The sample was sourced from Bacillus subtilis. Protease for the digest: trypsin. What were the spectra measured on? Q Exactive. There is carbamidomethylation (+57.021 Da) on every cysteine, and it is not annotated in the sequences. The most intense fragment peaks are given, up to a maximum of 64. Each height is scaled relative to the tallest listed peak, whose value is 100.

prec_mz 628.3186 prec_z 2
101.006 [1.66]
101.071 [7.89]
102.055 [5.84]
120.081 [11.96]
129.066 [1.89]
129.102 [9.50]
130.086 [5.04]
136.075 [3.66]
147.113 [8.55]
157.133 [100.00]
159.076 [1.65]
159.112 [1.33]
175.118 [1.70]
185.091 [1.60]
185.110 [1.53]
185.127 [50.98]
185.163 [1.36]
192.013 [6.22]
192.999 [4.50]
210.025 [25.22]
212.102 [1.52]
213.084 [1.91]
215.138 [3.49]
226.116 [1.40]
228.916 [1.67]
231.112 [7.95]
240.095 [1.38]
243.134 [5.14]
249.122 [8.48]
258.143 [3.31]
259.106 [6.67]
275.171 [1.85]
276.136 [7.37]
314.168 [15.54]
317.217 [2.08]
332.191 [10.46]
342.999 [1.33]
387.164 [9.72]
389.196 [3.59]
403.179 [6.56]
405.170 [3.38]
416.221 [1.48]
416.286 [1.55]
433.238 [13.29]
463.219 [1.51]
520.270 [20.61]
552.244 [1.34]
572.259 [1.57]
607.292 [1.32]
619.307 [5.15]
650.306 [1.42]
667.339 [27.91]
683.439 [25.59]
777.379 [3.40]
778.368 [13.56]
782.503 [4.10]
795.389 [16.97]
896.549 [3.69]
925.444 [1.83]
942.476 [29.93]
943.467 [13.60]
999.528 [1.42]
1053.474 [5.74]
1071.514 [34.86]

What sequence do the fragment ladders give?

For precursor m/z 628.3186 and charge 2+: neutral mass 1254.623 Da.

The y series goes from the C-terminus, and its starting value is water plus a proton (19.018):
y1 147.113: +128.095 = K
y2 275.171: +128.058 = Q
y3 332.191: +57.020 = G
y4 433.238: +101.047 = T
y5 520.270: +87.032 = S
y6 667.339: +147.069 = F
y7 795.389: +128.050 = Q
y8 942.476: +147.087 = F
y9 1071.514: +129.038 = E
From the end of the y ladder to the whole peptide (MH+): 184.12 = a gap, perhaps A + L/I

Take a proton (1.007) as the start and read the b series from the N-terminus:
b2 185.127: +184.120 = a gap, perhaps A + L/I
b3 314.168: +129.041 = E

Together the steps give (184.120 Da)EFQFSTGQK, with each open stretch written as its mass.

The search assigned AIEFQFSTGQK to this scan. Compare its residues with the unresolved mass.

- AI: calculated 184.121, observed 184.120
Whole peptide: calculated 1254.624 Da, measured 1254.623.

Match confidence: 0.99
Fragment ions: 101.071 -> Imm-Q; 102.055 -> Imm-E; 120.081 -> Imm-F; 129.102 -> y1-H2O; 130.086 -> y1-NH3; 147.113 -> y1; 157.133 -> a2; 159.076 -> internal TG; 185.127 -> b2; 215.138 -> internal IE-CO; 243.134 -> internal IE; 258.143 -> y2-NH3; 275.171 -> y2; 276.136 -> internal FQ; 314.168 -> b3; 332.191 -> y3; 389.196 -> y7-H2O++; 416.221 -> y4-NH3; 433.238 -> y4; 463.219 -> y8-NH3++; 520.270 -> y5; 552.244 -> internal EFQF; 619.307 -> precursor-H2O++; 650.306 -> y6-NH3; 667.339 -> y6; 777.379 -> y7-H2O; 778.368 -> y7-NH3; 795.389 -> y7; 925.444 -> y8-NH3; 942.476 -> y8; 1071.514 -> y9